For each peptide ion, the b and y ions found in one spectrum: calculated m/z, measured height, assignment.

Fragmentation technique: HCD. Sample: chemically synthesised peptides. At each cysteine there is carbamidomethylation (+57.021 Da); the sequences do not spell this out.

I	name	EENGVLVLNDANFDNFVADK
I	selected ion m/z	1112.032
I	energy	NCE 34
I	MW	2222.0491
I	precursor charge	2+
m/z	I	annotation
147.113	334	y1
259.092	305	b2
262.140	385	y2
333.177	1000	y3
373.135	135	b3
430.157	495	b4
432.245	512	y4
529.225	382	b5
579.314	342	y5
642.309	224	b6
693.357	662	y6
741.378	122	b7
808.384	396	y7
955.452	417	y8
1069.495	340	y9
1140.532	278	y10
1255.559	308	y11
1369.602	429	y12
1482.686	620	y13
1581.754	243	y14
1694.838	187	y15

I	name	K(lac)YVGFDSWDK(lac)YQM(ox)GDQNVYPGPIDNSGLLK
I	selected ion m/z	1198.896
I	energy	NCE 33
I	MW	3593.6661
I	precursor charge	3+
m/z	I	annotation
147.113	625	y1
364.187	343	b2
463.255	304	b3
555.811	360	y11++
631.377	218	y6
746.404	335	y7
1013.563	306	y10
1110.615	1000	y11
1273.679	495	y12

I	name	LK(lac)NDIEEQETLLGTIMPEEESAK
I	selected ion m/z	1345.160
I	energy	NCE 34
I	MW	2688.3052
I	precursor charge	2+
m/z	I	annotation
147.113	43	y1
218.150	56	y2
305.182	123	y3
314.207	233	b2
428.250	92	b3
434.225	102	y4
543.277	278	b4
563.267	160	y5
785.404	50	b6
789.362	1000	y7
920.403	346	y8
1033.487	82	y9
1042.505	52	b8
1134.535	94	y10
1191.556	372	y11
1304.640	190	y12
1417.724	68	y13
1518.772	93	y14

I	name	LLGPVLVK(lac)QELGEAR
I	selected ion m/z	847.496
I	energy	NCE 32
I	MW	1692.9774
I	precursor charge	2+
m/z	I	annotation
175.119	262	y1
227.175	343	b2
246.156	160	y2
284.197	72	b3
375.199	43	y3
401.706	46	y7++
432.220	228	y4
480.318	152	b5
501.764	8	y8++
545.304	97	y5
575.348	19	b10++
593.402	42	b6
607.841	74	y10++
657.375	71	y11++
674.347	131	y6
705.901	105	y12++
734.412	80	y13++
802.405	412	y7
1002.521	1000	y8
1020.645	22	b9
1101.590	446	y9
1149.688	21	b10
1214.674	341	y10
1313.742	57	y11
1467.817	117	y13